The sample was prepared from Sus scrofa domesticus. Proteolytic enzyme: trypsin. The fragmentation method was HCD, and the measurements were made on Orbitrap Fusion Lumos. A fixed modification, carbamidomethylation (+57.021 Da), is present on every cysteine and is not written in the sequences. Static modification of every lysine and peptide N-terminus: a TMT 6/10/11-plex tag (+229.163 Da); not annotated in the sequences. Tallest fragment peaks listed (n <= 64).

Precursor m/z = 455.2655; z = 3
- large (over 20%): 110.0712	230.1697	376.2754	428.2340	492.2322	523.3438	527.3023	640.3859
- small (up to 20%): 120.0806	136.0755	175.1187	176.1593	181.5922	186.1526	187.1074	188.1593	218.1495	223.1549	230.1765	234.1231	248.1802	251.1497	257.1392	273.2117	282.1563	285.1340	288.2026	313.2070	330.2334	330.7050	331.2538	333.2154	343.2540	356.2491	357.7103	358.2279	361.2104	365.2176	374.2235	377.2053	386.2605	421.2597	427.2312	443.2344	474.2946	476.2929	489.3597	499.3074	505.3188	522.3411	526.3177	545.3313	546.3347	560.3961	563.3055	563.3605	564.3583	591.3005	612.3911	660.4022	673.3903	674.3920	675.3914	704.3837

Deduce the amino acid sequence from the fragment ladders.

The precursor at m/z 455.2655, charge 3+, has a neutral mass of 1362.775 Da.

In the y series, reading runs from the C-terminus and begins at water plus a proton (19.018):
y1 376.2754: +357.2576 = K(+229.16)
y2 523.3438: +147.0684 = F
y3 660.4022: +137.0584 = H
Gap between the last y ion and the whole peptide (MH+): 703.38 = an open gap

b ions, from the N-terminus, starting at a proton (1.007):
b1 377.2053: +376.1980 = M(+15.99) with the terminal +229.16
b2 492.2322: +115.0269 = D
b3 591.3005: +99.0683 = V
b4 704.3837: +113.0832 = L/I
Delta (MH+ - H2O - last b): 641.39 = an open gap

So the match is M(ox)DVLHFK, and its mass works out to 1362.774 Da. These steps cannot tell L from I.

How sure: 0.99
Ion assignments: b2-CH4SO (428.2340), y2 (523.3438), y1 (376.2754), imm H (110.0712), intact tag (230.1697), b3-CH4SO (527.3023), b4-CH4SO (640.3859), b2 (492.2322), y3²⁺ (330.7050), y3 (660.4022), b3 (591.3005), imm F (120.0806), b4 (704.3837), internal-HF-CO (257.1392), internal-HF (285.1340), b1 (377.2053), internal-LH (251.1497), a3 (563.3055), internal-LH-CO (223.1549)